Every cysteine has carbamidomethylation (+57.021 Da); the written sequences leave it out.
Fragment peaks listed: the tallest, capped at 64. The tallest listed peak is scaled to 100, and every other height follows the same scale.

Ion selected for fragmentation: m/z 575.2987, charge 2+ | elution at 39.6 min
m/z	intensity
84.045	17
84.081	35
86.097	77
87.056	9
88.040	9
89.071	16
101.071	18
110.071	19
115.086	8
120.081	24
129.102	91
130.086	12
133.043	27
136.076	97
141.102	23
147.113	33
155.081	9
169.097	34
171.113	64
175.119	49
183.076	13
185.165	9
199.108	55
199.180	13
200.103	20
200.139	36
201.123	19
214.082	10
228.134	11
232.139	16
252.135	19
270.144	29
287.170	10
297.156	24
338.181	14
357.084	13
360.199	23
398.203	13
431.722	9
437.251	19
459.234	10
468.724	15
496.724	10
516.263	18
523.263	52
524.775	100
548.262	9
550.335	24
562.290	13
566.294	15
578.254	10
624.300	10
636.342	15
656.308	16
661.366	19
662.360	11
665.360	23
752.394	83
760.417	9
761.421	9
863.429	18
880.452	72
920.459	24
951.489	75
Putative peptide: TPAQSDIVYR 99%
Calculated mass: 1148.5826 Da
Explained intensity: 60%
Bonds covered: 9 of 9
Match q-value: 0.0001
Residues whose order the peaks leave open: none
Labelled peaks: 175.119 y(1) +R, 338.181 y(2) +Y, 437.251 y(3) +V, 550.335 y(4) +I, 665.360 y(5) +D, 752.394 y(6) +S, 880.452 y(7) +Q, 951.489 y(8) +A, 524.775 y(9) 2+ +P, 199.108 b(2) +TP, 270.144 b(3) +A, 398.203 b(4) +Q, 863.429 y(7)-NH3, 431.722 y(7)-H2O 2+, 516.263 y(9)-NH3 2+, 252.135 b(3)-H2O, 171.113 a(2), 566.294 precursor-H2O 2+, 141.102 int(PA-CO), 169.097 int(PA), 200.103 int(AQ), 297.156 int(PAQ), 84.045 Imm-Q-NH3, 86.097 Imm-L/I, 88.040 Imm-D, 101.071 Imm-Q, 136.076 Imm-Y

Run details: The proteins were cleaved with trypsin.